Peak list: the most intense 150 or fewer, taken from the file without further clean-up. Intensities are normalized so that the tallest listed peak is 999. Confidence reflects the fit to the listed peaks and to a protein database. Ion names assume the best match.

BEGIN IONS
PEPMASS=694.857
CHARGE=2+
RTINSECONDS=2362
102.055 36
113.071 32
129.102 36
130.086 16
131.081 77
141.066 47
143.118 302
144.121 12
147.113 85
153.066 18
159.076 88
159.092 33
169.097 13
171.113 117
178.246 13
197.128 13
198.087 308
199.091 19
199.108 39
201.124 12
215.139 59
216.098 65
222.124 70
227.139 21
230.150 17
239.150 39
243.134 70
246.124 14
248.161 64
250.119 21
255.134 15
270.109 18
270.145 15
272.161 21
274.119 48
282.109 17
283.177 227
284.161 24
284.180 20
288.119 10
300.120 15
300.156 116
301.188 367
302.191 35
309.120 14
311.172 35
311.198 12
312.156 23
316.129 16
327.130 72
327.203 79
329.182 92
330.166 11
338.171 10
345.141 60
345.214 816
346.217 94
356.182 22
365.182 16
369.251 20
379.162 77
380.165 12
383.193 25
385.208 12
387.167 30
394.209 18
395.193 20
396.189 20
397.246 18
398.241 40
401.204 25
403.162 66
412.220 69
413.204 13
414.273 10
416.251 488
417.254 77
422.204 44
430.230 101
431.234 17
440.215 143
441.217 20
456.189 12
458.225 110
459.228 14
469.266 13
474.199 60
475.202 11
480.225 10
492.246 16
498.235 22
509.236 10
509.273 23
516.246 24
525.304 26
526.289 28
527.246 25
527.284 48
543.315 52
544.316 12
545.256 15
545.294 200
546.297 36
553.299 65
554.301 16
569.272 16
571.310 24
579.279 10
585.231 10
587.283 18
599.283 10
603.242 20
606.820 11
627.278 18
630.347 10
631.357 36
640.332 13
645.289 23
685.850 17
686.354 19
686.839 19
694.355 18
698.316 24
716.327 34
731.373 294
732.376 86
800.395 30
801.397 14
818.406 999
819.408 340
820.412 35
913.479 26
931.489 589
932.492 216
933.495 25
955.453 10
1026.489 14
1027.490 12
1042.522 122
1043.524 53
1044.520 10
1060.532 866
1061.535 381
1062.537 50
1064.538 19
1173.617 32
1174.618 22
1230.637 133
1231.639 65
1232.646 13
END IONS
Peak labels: 147.11 y1 +K | 248.16 y2 +T | 345.21 y3 +P | 416.25 y4 +A | 545.29 y5 +E | 731.37 y6 +W | 818.41 y7 +S | 931.49 y8 +L | 1060.53 y9 +E | 1173.62 y10 +I | 1230.64 y11 +G | 159.08 b2 +GT | 216.10 b3 +G | 329.18 b4 +I | 458.23 b5 +E | 571.31 b6 +L | 129.10 y1-H2O | 130.09 y1-NH3 | 230.15 y2-H2O | 327.20 y3-H2O | 398.24 y4-H2O | 527.28 y5-H2O | 800.40 y7-H2O | 913.48 y8-H2O | 1042.52 y9-H2O | 606.82 y11-H2O 2+ | 141.07 b2-H2O | 198.09 b3-H2O | 311.17 b4-H2O | 440.22 b5-H2O | 553.30 b6-H2O | 640.33 b7-H2O | 955.45 b9-H2O | 1026.49 b10-H2O | 131.08 a2 | 301.19 a4 | 430.23 a5 | 543.32 a6 | 685.85 precursor-H2O 2+ | 143.12 int. GI-CO | 169.10 int. AP | 171.11 int. GI | 199.11 int. PT | 201.12 int. LS | 215.14 int. IE-CO | 243.13 int. IE | 246.12 int. SW-CO | 270.15 int. APT | 272.16 int. TGI | 274.12 int. SW | 300.16 int. GIE | 312.16 int. ELS-H2O | 316.13 int. WE | 330.17 int. ELS | 387.17 int. WEA | 401.20 int. TGIE | 403.16 int. SWE | 474.20 int. SWEA | 516.25 int. ELSW | 102.06 immonium E | 159.09 immonium W | 144.12 int. GI-CO isotope | 199.09 b3-H2O isotope | 302.19 a4 isotope | 346.22 y3 isotope | 417.25 y4 isotope | 431.23 a5 isotope | 441.22 b5-H2O isotope | 459.23 b5 isotope | 475.20 int. SWEA isotope | 544.32 a6 isotope | 546.30 y5 isotope | 554.30 b6-H2O isotope | 686.35 precursor-H2O 2+ isotope | 732.38 y6 isotope | 801.40 y7-H2O isotope | 819.41 y7 isotope | 820.41 y7 2nd isotope | 932.49 y8 isotope | 933.50 y8 2nd isotope | 1027.49 b10-H2O isotope | 1043.52 y9-H2O isotope | 1044.52 y9-H2O 2nd isotope | 1061.54 y9 isotope | 1062.54 y9 2nd isotope | 1174.62 y10 isotope | 1231.64 y11 isotope | 1232.65 y11 2nd isotope
Proposed sequence: GTGIELSWEAPTK [0.50] / GTGIEISWEAPTK [0.50]
Measured neutral mass: 1387.699 Da

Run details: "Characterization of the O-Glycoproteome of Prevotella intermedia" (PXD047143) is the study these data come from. The material is from Prevotella intermedia ATCC 25611 = DSM 20706. The sample: strain: ATCC 25611. Proteins were subjected to digestion with trypsin. Spectra were acquired on Orbitrap Fusion Lumos.